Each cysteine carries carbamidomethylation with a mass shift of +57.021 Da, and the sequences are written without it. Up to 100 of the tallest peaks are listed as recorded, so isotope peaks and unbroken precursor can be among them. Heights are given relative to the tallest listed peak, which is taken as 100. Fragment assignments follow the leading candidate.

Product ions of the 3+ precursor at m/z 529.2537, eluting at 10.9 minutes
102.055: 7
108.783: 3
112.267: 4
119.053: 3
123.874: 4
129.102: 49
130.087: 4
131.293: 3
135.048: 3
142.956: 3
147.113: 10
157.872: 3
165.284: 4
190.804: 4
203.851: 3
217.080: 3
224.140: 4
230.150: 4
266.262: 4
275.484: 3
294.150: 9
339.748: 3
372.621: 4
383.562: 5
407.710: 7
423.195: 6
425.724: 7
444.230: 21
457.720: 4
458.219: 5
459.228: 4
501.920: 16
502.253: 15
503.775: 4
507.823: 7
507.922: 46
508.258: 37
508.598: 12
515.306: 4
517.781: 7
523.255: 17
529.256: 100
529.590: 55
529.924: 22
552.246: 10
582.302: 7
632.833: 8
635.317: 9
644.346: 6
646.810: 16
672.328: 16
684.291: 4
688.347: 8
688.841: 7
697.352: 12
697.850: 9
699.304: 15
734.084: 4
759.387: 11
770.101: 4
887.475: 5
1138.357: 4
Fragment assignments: 147.113 y1 | 294.150 y2 | 423.195 y3 | 552.246 y4 | 699.304 y5 | 457.720 y7^2+ | 672.328 b5 | 887.475 b7 | 444.230 b7^2+ | 582.302 b9^2+ | 646.810 b10^2+ | 129.102 y1-18 | 130.087 y1-17 | 230.150 y2-64 | 507.922 prec-64^3+ | 523.255 prec-18^3+ | 529.256 prec^3+ | 102.055 immonium E | 458.219 y7^2+ M+1 | 508.258 prec-64^3+ M+1 | 529.590 prec^3+ M+1 | 529.924 prec^3+ M+2
Leading candidate: RKEEESKFEEM(+15.99)K (fairly confident)
Modifications: oxidation on M11
Calculated monoisotopic mass: 1584.7454 Da
Precursor mass error: -3.8 ppm
From protein: Nucleobindin-2 (NUCB2, P80303)
Position in protein: 200-211
Taxon: Homo sapiens
Neutral mass: 1584.739 Da

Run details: The sample under study is from Homo sapiens. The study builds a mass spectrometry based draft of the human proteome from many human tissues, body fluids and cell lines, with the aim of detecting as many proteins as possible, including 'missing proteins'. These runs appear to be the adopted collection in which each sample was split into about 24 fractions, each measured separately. Protease used: trypsin. Fragmented using HCD.